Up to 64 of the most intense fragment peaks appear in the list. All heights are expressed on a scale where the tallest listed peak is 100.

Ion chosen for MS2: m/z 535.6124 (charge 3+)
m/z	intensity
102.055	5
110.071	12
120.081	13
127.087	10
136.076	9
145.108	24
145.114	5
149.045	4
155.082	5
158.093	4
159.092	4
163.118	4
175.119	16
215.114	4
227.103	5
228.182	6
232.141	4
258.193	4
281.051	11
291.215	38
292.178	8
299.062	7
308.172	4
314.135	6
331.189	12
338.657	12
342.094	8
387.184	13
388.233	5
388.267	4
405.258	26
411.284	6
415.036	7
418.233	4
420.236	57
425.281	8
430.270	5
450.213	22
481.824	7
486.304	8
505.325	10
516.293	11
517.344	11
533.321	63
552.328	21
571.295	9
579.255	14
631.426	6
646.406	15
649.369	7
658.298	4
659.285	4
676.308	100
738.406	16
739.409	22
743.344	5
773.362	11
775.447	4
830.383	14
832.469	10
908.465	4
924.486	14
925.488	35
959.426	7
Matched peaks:
175.12: y1
232.14: y2
450.21: y4
579.26: y5
676.31: y6
338.66: y6²⁺
773.36: y7
387.18: y7²⁺
830.38: y8
959.43: y9
292.18: b1
420.24: b2
533.32: b3
646.41: b4
775.45: b5
832.47: b6
158.09: y1-NH3
215.11: y2-NH3
658.30: y6-H2O
659.29: y6-NH3
516.29: b3-NH3
505.33: a3
127.09: internal GP-CO
155.08: internal GP
227.10: internal PE
314.14: internal PES
102.06: E immonium
120.08: F immonium
145.11: cleaved tag
Proposed peptide: [iTRAQ4plex]-FQILEGPPESMGR (99%)
PTMs: an iTRAQ 4-plex tag on the N-terminus | Formula: C68[13C]3H113N18[15N]O21S | Error: +0.2 ppm | Intensity explained: 57% | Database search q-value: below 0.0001 | Taxon: Mus musculus | Measured neutral mass: 1603.815 Da | Order taken from the database: S10-M11

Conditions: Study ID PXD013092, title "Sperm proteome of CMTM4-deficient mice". The sample material stems from Mus musculus. Sample conditions: material: sperm; itraq mix: Cmtm4 knockout and wild type. Protease used: trypsin. For these measurements the instrument was Q Exactive.